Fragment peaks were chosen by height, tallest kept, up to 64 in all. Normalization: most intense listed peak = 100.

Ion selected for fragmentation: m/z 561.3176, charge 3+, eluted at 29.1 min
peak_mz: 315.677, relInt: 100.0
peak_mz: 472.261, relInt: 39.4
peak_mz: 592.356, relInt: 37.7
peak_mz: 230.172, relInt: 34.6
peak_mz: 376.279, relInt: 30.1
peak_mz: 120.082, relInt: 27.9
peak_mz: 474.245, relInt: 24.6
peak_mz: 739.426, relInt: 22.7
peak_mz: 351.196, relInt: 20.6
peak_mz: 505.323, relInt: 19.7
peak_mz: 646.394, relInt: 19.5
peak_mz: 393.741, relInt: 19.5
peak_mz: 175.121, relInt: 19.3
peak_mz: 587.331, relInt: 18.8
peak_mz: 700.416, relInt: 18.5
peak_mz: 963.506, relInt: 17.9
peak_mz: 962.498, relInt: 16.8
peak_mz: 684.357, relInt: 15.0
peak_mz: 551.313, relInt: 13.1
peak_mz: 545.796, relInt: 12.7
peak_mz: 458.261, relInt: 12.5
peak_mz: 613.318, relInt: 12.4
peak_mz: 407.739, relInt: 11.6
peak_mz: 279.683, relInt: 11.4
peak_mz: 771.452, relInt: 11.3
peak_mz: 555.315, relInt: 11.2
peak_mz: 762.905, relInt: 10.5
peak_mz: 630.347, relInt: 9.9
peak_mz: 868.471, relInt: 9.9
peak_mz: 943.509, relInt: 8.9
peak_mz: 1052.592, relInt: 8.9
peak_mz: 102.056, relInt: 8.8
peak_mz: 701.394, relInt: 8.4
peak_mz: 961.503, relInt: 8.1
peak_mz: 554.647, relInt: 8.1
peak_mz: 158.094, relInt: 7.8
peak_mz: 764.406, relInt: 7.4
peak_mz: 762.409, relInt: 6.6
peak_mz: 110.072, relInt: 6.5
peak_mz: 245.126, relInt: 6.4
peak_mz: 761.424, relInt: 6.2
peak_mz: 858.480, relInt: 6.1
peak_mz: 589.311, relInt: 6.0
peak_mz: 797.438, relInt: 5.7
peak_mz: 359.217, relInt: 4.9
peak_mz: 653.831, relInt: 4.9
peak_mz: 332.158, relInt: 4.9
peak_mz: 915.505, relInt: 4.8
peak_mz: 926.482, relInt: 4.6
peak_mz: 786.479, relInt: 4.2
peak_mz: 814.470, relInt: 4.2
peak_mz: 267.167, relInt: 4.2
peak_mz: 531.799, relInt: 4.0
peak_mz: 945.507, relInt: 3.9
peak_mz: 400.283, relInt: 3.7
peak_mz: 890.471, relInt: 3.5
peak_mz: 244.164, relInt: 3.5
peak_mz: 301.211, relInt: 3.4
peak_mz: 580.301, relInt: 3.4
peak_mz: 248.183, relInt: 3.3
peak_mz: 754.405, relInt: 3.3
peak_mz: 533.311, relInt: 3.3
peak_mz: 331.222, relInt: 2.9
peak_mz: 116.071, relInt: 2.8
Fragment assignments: y1 +K[+229.1629] 376.279, y2 +E 505.323, y3 +S 592.356, y4 +F 739.426, y5 +E 868.471, y7 +AI 1052.592, b3 +[+229.1629]-RED 630.347, b3++ 315.677, b4++ +A 351.196, b5 +I 814.470, b5++ 407.739, b6 +E 943.509, b6++ 472.261, b7++ +F 545.796, b8++ +S 589.311, b9++ +E 653.831, b3-NH3 613.318, b4-NH3 684.357, b5-NH3 797.438, b6-NH3 926.482, b8-H2O++ 580.301, a5 786.479, p-H2O+++ 555.315, Imm-E 102.056, Imm-F 120.082, cleaved tag 230.172
Sequence: [+229.1629]-REDAIEFSEK[+229.1629] [75%]; or [+229.1629]-REDALEFSEK[+229.1629] [20%]
Mass alone cannot separate the I and L versions.

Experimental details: The protease here was trypsin. Ions fragmented via HCD.